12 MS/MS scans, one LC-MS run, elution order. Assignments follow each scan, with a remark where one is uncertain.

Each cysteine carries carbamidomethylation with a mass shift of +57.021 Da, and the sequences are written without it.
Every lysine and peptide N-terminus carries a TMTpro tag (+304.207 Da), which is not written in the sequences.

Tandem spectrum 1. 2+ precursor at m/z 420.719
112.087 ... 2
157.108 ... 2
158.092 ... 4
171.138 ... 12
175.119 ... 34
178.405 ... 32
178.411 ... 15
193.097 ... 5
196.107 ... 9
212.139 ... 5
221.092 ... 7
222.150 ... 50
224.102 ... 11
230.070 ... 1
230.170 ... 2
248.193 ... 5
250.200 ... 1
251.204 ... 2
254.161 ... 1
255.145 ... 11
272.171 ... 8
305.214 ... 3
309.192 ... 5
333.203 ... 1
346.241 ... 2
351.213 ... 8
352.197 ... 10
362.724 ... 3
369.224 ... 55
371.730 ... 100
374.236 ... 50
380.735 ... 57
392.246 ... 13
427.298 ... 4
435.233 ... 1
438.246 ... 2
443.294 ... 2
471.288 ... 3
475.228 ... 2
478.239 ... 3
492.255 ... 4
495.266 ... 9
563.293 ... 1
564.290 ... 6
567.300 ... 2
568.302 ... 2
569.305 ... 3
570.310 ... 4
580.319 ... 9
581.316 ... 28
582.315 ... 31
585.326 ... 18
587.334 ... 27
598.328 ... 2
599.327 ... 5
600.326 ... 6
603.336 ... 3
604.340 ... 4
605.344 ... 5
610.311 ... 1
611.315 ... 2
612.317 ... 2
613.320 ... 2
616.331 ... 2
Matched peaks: no ion series assigned
Plausible peptides: unidentified

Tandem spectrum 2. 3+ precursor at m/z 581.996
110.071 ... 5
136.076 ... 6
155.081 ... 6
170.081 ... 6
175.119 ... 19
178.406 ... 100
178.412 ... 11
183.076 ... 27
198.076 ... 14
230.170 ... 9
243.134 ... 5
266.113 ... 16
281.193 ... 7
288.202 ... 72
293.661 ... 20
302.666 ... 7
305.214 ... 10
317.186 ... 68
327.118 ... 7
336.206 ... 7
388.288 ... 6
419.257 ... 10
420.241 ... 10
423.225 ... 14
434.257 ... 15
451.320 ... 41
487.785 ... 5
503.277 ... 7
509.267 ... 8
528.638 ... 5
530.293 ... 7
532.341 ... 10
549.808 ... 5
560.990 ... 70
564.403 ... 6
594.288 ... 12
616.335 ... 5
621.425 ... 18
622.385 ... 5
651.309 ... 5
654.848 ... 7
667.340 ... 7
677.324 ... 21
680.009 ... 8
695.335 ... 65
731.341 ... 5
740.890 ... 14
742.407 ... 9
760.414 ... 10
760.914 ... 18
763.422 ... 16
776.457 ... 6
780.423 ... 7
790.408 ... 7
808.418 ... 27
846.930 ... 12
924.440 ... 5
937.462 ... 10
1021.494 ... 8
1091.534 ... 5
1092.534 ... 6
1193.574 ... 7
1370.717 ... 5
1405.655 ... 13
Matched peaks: no ion series assigned
Plausible peptides: no reliable match

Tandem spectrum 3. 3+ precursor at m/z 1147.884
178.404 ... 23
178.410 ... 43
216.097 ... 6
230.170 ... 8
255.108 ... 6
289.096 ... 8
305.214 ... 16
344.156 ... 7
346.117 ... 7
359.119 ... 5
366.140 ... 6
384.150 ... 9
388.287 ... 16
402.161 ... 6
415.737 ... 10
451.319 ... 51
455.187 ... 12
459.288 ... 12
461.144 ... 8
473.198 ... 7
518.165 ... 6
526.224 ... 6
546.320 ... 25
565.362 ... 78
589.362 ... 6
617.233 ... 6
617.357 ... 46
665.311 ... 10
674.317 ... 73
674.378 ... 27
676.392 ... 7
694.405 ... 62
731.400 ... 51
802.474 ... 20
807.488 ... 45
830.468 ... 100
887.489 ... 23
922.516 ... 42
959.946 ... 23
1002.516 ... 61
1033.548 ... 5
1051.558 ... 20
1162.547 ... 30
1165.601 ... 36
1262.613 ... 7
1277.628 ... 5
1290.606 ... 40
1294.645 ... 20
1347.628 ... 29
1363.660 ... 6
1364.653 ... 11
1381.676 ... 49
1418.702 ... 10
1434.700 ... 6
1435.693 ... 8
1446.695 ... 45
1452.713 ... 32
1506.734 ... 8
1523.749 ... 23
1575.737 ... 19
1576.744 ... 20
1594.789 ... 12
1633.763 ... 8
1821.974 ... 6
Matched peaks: no ion series assigned
Plausible peptides: none found

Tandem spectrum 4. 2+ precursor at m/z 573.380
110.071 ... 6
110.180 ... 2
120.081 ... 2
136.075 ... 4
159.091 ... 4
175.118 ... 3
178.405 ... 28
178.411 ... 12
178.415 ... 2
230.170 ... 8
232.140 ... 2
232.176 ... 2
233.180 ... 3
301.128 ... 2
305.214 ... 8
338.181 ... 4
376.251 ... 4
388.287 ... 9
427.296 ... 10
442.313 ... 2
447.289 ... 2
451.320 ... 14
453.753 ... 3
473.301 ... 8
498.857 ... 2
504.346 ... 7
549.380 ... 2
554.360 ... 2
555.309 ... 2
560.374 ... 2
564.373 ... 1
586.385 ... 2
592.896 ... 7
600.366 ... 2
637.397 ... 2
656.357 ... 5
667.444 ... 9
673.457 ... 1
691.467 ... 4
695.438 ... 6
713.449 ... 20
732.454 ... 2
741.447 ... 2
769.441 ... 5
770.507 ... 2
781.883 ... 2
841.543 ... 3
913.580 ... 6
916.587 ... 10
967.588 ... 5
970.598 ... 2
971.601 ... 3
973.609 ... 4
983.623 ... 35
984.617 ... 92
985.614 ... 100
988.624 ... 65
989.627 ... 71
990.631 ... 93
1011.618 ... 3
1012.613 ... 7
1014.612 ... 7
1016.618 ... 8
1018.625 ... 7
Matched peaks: [(175.118, "y1 +R"), (586.385, "y4 +RRV"), (770.507, "y6 +AI"), (376.251, "b1 +A"), (447.289, "b2 +A"), (560.374, "b3 +I"), (564.373, "prec-H2O^2+"), (305.214, "tag ion")]
Plausible peptides:
1) AAIRRVR	low

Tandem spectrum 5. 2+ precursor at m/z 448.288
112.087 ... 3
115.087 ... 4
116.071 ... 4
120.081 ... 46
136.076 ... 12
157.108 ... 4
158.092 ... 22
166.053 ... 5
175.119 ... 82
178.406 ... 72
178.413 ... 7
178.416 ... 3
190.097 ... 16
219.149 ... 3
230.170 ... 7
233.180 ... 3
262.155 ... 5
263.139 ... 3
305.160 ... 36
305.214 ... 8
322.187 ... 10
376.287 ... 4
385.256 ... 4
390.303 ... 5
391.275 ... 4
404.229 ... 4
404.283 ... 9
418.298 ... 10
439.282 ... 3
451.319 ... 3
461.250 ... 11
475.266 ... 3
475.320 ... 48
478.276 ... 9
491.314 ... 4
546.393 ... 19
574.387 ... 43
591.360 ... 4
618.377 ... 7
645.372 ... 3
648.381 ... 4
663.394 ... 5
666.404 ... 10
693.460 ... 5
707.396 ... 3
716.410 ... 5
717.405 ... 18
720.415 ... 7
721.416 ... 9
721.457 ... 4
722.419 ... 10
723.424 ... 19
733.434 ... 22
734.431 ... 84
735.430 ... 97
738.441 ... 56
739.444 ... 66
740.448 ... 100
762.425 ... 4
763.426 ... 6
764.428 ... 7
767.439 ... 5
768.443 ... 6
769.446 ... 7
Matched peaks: no ion series assigned
Plausible peptides: no peptide assigned

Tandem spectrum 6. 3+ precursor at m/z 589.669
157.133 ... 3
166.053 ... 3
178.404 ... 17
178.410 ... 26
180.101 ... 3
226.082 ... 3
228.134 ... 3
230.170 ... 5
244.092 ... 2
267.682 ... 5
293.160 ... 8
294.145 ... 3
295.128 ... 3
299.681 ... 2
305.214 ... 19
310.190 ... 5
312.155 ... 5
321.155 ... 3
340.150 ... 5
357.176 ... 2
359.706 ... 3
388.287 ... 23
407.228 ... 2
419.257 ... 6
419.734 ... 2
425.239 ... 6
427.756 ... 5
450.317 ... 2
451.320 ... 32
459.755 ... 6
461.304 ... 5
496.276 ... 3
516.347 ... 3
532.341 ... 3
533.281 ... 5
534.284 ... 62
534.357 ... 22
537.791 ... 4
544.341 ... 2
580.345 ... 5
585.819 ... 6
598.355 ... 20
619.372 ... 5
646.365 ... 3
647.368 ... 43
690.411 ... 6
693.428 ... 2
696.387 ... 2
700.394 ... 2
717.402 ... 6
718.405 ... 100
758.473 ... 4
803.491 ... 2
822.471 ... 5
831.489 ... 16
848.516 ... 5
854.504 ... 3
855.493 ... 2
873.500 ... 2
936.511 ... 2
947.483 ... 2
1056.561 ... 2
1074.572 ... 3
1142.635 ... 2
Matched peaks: no ion series assigned
Plausible peptides: unassigned

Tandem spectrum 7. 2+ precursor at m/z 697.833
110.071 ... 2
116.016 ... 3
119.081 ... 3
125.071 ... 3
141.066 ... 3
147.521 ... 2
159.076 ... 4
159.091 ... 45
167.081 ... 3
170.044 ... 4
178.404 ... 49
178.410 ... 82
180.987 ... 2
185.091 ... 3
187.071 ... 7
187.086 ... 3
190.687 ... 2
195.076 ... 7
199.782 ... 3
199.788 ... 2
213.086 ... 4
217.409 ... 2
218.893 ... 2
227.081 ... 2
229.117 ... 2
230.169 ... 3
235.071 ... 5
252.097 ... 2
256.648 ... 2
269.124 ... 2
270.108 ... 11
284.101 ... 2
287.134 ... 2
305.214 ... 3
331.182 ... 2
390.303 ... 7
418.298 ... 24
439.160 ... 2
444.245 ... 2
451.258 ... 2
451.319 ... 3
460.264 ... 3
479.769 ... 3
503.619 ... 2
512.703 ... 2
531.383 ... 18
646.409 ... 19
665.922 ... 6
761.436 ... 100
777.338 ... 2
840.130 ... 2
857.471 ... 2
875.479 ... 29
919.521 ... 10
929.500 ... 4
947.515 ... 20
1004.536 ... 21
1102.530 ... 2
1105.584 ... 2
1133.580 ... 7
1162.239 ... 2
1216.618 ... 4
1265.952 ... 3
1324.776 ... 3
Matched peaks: no ion series assigned
Plausible peptides: not identified

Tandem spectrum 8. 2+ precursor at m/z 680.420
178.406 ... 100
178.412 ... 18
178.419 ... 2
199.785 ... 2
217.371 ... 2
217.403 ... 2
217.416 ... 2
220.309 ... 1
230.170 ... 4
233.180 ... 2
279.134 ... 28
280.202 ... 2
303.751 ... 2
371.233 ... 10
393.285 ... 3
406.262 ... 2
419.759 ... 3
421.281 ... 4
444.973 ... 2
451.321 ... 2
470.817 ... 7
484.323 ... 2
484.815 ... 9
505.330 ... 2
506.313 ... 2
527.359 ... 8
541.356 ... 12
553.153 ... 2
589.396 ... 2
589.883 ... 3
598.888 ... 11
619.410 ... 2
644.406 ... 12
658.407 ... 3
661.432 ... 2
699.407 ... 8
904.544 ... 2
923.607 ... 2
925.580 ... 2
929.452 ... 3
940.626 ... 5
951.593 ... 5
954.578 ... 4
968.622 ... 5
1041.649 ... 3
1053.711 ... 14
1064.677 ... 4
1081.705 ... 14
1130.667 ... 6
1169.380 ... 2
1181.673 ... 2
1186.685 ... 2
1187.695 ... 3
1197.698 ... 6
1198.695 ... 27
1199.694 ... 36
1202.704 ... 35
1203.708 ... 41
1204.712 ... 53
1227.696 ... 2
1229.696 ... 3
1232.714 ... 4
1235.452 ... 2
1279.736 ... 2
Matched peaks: no ion series assigned
Plausible peptides: no confident match

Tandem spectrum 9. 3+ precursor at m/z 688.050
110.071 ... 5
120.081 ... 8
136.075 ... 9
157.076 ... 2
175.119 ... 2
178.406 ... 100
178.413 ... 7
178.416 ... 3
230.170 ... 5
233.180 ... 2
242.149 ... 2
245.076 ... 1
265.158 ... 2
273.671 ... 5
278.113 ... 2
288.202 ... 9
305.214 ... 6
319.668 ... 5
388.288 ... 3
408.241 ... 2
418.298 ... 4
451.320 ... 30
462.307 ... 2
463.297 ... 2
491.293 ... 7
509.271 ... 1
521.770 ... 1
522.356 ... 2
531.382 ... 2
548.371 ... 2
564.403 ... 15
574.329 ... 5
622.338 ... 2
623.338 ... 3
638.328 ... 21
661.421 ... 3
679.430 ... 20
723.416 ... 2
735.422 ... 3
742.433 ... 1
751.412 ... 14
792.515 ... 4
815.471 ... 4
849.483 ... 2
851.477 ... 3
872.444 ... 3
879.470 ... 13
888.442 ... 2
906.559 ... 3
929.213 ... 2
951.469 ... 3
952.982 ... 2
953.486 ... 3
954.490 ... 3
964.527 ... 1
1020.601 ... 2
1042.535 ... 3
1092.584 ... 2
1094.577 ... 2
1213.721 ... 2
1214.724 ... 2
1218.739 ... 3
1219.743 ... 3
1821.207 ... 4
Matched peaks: no ion series assigned
Plausible peptides: none found

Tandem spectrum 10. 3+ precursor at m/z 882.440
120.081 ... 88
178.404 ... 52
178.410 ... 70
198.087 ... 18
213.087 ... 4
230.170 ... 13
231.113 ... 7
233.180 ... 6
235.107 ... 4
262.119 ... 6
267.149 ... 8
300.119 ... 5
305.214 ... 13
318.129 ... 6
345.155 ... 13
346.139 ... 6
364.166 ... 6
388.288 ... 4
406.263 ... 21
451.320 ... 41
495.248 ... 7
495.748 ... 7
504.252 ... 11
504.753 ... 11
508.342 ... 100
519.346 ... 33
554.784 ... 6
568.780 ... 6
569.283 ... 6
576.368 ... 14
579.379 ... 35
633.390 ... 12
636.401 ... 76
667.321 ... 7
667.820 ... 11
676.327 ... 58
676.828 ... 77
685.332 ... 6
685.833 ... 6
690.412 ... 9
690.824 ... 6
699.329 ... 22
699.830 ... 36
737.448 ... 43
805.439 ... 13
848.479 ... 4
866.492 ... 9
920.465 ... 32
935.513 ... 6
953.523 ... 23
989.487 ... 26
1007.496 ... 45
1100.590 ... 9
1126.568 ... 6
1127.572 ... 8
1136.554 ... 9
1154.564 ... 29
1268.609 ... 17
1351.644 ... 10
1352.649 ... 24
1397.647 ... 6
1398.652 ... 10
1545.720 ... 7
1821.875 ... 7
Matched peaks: no ion series assigned
Plausible peptides: unassigned

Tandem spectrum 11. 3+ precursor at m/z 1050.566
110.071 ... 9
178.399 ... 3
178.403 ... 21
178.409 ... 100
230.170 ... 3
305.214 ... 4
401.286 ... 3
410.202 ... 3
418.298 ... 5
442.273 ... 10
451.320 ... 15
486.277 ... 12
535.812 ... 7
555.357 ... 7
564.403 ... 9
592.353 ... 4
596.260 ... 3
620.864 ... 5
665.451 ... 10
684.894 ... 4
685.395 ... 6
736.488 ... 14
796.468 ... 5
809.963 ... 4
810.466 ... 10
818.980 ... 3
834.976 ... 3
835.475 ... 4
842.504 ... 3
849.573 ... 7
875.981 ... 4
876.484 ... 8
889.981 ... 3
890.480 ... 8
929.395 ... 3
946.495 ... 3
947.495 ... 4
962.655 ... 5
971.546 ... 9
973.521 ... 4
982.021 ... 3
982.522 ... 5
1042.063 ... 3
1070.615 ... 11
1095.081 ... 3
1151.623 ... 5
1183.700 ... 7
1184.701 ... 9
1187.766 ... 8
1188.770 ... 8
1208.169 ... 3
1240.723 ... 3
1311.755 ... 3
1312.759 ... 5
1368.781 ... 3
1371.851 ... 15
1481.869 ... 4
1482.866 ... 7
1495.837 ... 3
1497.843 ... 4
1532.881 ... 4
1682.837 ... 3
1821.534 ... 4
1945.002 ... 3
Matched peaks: no ion series assigned
Plausible peptides: none found

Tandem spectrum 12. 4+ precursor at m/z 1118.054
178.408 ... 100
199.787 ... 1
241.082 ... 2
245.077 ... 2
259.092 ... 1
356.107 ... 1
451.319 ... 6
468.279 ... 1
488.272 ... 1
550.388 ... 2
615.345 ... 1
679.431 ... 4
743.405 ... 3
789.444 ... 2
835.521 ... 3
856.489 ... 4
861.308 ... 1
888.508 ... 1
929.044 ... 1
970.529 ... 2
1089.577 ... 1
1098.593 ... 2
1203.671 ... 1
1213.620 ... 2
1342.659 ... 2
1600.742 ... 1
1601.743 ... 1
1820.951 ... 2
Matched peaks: [(451.319, "y1 +K"), (550.388, "y2 +V"), (679.431, "y3 +E"), (835.521, "y5 +GV"), (789.444, "b5"), (888.508, "b6 +V"), (1089.577, "b8 +SN")]
Plausible peptides:
1) VQGEAVSNIQENTQTPTVQEESEEEEVDETGVEVK	low

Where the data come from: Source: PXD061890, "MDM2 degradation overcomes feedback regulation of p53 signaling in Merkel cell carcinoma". Species: Homo sapiens. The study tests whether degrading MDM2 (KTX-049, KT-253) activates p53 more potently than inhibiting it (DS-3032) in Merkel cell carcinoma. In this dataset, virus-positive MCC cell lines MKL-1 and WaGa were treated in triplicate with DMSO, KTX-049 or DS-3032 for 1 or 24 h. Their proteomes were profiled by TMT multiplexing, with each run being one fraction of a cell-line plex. The digestion used trypsin. Data were collected with HCD fragmentation on Orbitrap Fusion Lumos.